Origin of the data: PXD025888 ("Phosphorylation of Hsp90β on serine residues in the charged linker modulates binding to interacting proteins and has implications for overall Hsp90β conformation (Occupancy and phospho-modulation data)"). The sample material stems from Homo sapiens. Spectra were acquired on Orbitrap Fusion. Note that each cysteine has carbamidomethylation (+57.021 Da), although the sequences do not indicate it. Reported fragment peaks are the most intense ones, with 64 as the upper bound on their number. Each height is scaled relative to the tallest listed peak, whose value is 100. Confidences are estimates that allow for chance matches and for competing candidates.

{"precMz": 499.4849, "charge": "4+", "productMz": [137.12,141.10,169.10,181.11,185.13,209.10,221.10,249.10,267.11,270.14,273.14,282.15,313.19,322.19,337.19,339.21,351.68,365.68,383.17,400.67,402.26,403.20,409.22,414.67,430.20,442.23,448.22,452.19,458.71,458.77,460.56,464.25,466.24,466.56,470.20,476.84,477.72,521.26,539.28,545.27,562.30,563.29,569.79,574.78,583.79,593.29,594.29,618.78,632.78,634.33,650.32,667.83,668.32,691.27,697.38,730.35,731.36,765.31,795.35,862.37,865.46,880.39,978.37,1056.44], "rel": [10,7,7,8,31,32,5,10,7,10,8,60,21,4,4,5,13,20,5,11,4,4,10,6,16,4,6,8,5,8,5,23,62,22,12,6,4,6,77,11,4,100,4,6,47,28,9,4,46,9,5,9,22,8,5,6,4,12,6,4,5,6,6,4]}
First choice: HASSSPES[Phospho]PK[Label:13C(6)15N(2)]PAPAPGSHR[Label:13C(6)15N(4)]
ID confidence: fairly confident
Modifications: phosphorylation on S8, a heavy SILAC label on K10 and a heavy SILAC label on R19
Theoretical neutral mass: 1993.9126 Da
Precursor error: -1.1 ppm
Share of listed intensity explained: 53%
Backbone bonds with an ion: 11 of 18
Protein match: Serine/arginine repetitive matrix protein 2 (SRRM2, Q9UQ35)
Location: 433-451
Organism: Homo sapiens
Observed mass: 1993.910 Da
Ion assignments:
- 141.10: int(PA-CO)
- 169.10: int(PA)
- 181.11: a2
- 185.13: y1
- 209.10: b2
- 273.14: y5-H2O++
- 282.15: y5++
- 322.19: y2
- 337.19: int(PAPA)
- 383.17: b4
- 402.26: int(PK[Label:13C(6)15N(2)]PA)
- 409.22: y3
- 448.22: y4-H2O
- 452.19: b5-H2O
- 466.24: y4
- 470.20: b5
- 563.29: y5
- 583.79: b12-H3PO4++
- 632.78: b12++
- 634.33: y6
- 650.32: y12++
- 667.83: b14-H3PO4++
- 765.31: b8-H3PO4
- 862.37: b9-H3PO4